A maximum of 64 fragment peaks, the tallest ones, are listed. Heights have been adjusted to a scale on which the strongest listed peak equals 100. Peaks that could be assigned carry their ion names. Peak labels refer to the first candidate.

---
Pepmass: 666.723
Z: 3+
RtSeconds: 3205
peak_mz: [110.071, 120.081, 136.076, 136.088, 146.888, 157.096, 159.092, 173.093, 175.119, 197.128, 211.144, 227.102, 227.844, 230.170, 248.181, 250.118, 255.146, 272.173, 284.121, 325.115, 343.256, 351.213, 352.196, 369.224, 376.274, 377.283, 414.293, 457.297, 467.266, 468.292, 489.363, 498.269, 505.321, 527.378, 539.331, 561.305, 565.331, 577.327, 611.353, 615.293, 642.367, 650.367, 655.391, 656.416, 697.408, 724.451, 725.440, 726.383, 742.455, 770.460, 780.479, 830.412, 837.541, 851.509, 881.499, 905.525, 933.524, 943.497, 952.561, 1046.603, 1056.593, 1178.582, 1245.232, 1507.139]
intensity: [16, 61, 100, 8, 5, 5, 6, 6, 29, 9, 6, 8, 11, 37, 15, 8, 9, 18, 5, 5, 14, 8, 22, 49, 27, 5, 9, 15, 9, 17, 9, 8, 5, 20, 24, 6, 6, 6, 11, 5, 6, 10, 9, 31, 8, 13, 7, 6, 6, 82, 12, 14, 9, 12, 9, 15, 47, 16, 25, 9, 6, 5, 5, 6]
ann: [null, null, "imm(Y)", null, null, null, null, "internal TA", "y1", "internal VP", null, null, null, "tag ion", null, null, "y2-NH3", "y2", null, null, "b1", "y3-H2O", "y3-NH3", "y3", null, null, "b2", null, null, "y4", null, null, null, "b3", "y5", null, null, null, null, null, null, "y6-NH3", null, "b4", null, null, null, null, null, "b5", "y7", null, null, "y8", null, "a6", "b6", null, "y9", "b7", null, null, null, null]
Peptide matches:
1. (+229.16)-LALENYITALQAVPPR (0.99)
Modified residues: a TMT 6/10/11-plex tag on the N-terminus
Monoisotopic mass: 1997.1513 Da
Explained intensity: 61%
Bonds covered: 14 of 15
Protein's organism: Homo sapiens
Observed mass: 1997.147 Da

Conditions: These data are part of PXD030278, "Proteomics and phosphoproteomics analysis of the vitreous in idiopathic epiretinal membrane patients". Organism of origin: Homo sapiens. Recorded for this sample: material: vitreous humor. Digestion of the proteins employed trypsin. Acquisition: HCD on Orbitrap Exploris 480.